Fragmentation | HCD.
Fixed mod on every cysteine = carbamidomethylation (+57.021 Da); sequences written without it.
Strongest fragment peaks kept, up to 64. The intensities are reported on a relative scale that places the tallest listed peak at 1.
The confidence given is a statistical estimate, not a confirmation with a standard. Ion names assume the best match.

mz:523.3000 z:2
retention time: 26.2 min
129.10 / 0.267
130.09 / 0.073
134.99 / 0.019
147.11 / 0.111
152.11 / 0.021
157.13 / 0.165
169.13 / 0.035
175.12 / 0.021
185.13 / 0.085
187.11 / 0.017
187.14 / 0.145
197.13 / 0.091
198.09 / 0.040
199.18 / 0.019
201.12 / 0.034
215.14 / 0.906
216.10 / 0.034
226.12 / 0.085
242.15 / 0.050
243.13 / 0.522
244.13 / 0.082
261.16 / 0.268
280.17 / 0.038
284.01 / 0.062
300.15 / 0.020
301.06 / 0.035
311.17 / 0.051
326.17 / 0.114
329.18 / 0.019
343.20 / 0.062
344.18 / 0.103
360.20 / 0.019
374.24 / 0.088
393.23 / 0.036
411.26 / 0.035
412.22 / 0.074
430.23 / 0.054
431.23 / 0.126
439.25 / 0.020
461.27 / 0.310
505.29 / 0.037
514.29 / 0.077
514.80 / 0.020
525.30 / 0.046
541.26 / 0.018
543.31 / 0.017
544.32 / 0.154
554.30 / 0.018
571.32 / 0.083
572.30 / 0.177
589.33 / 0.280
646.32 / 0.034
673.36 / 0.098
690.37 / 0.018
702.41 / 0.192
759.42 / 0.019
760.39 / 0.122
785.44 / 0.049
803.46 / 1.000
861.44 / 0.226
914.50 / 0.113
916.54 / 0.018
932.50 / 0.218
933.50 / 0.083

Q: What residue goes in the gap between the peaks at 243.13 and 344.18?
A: The match is threonine (T): gap 101.05, residue mass 101.05.

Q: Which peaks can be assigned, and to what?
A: 147.11 y1 +K | 261.16 y2 +N | 374.24 y3 +I | 461.27 y4 +S | 589.33 y5 +Q | 702.41 y6 +L | 803.46 y7 +T | 932.50 y8 +E | 243.13 b2 +LE | 344.18 b3 +T | 785.44 b7 | 129.10 y1-H2O | 130.09 y1-NH3 | 244.13 y2-NH3 | 571.32 y5-H2O | 572.30 y5-NH3 | 343.20 y6-NH3++ | 393.23 y7-H2O++ | 914.50 y8-H2O | 326.17 b3-H2O | 439.25 b4-H2O | 215.14 a2 | 514.29 p-H2O++ | 198.09 QS-H2O internal | 201.12 SI internal | 216.10 QS internal | 242.15 LQ internal | 311.17 LQS-H2O internal | 329.18 LQS internal | 430.23 TLQS internal

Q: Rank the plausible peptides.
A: LETLQSINK
Match probability: 90%

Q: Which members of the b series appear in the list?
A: b2, b3 and b7.

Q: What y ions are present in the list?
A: y1, y2, y3, y4, y5, y6, y7 and y8.